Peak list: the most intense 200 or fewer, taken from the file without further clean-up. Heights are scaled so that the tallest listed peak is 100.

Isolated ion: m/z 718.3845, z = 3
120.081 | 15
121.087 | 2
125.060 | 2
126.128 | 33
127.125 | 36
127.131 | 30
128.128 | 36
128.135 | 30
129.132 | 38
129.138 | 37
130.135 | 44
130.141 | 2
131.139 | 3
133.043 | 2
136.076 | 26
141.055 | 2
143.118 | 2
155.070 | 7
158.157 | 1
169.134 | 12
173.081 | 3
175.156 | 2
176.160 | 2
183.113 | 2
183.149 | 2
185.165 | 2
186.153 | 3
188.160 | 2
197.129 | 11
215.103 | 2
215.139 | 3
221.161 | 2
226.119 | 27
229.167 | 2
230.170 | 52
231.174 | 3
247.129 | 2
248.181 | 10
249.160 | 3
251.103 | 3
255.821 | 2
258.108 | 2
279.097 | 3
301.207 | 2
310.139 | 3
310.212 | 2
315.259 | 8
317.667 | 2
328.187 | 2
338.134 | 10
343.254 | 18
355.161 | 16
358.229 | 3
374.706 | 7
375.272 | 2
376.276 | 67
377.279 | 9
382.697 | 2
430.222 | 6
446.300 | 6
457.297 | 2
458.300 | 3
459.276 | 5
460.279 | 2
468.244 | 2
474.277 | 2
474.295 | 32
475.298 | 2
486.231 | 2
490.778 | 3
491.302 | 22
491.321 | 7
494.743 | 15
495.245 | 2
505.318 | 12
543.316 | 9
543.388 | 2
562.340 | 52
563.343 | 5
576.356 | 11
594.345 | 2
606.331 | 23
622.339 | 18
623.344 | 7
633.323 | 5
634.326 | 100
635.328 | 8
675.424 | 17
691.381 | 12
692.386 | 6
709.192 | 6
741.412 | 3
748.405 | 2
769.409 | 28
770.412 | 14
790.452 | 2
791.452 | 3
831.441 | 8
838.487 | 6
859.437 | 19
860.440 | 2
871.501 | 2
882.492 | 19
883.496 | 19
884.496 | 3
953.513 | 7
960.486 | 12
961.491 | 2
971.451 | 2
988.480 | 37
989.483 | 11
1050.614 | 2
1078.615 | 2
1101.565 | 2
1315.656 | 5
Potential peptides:
1. (+229.16)-LMC(+57.02)PQEIVDYIADK(+229.16)	99%
Modified residues: a TMT 6/10/11-plex tag on the N-terminus, carbamidomethylation on C3 and a TMT 6/10/11-plex tag on K14; Formula: C90[13C]8H159N19[15N]2O28S2; Calculated mass: 2152.1314 Da; Explained intensity: 72%; Cleavages seen: 12 of 13; From protein: Acyl carrier protein, mitochondrial (Ndufab1, Q9CR21); Species: Mus musculus; Residues whose order the peaks leave open: P4-Q5
Peak identities: y1 (376.276), y2 (491.302), y3 (562.340), y4 (675.424), y5 (838.487), y6 (953.513), b1 (343.254), b2 (474.295), b3 (634.326), b5 (859.437), b6 (988.480), b7 (1101.565), b9 (1315.656), y2-NH3 (474.277), b6-NH3 (971.451), a1 (315.259), a2 (446.300), a3 (606.331), a5 (831.441), a6 (960.486), int(VD) (215.103), int(PQ) (226.119), int(DY-CO) (251.103), int(QE) (258.108), int(DY) (279.097), int(IVD) (328.187), int(PQE) (355.161), int(PQEI) (468.244), imm C(cam) (133.043), imm Y (136.076), whole tag (230.170), reporter ion (126.128), reporter ion (127.125), reporter ion (127.131), reporter ion (128.128), reporter ion (128.135), reporter ion (129.132), reporter ion (129.138), reporter ion (130.135), reporter ion (130.141), reporter ion (131.139), whole tag iso1 (231.174), y1 iso1 (377.279), b2 iso1 (475.298), y3 iso1 (563.343), b3 iso1 (635.328), b5 iso1 (860.440), a6 iso1 (961.491), b6 iso1 (989.483)

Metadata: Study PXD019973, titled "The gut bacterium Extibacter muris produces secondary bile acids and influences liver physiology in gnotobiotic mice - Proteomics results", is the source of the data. The sample originates from Mus musculus. Mice were colonized from birth with the minimal microbiota Oligo-MM with or without Extibacter muris and fed a low-fat or high-fat diet for eight weeks. Liver proteomes were measured by TMT-labelled untargeted proteomics to assess the effect of E. muris colonization. Recorded for this sample: material: liver. Digest: trypsin. These spectra were measured on Q Exactive HF.